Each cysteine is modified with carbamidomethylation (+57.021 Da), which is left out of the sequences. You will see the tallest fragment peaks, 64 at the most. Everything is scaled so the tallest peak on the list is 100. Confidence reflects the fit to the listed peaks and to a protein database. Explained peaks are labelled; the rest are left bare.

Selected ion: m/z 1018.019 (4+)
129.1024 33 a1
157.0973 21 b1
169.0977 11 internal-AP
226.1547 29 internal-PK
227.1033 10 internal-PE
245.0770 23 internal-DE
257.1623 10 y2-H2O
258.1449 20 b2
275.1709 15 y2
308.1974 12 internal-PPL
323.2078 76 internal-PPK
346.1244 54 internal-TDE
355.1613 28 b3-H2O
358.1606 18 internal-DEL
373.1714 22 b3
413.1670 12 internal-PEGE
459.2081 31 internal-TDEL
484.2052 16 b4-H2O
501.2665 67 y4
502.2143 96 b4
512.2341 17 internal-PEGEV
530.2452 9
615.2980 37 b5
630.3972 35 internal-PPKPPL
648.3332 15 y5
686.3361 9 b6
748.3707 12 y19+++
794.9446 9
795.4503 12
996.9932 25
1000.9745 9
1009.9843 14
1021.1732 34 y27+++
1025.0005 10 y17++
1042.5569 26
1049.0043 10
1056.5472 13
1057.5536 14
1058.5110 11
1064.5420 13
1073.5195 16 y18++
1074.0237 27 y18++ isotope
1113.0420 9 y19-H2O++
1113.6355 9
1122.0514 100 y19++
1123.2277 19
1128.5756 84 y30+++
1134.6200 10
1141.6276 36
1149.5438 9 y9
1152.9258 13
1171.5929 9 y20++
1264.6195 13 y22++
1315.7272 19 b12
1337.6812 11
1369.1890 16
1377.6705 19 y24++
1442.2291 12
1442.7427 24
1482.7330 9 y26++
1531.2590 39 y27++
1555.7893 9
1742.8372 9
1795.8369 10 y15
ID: [Carbamyl]-LTDELAPPKPPLPEGEVPPPRPPPPEEKDEEFPEQK [99%]
Intensity explained: 77%; Species: Homo sapiens; Order not fixed by the main ion series: P7-K9, P11-L12, P13-E14, G15-E16, P20-R21, P22-E27, K28-E31, P33-E34, Q35-K36

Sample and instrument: Source species: Homo sapiens. The sample: clinical group: histologically normal; time: adult; material: natural killer cells; extract: basic reversed-phase peptide fractionation; method: basic reversed-phase fractionation, LTQ Orbitrap Elite; fraction: 26. Enzyme: trypsin. Precursor fragmentation: HCD.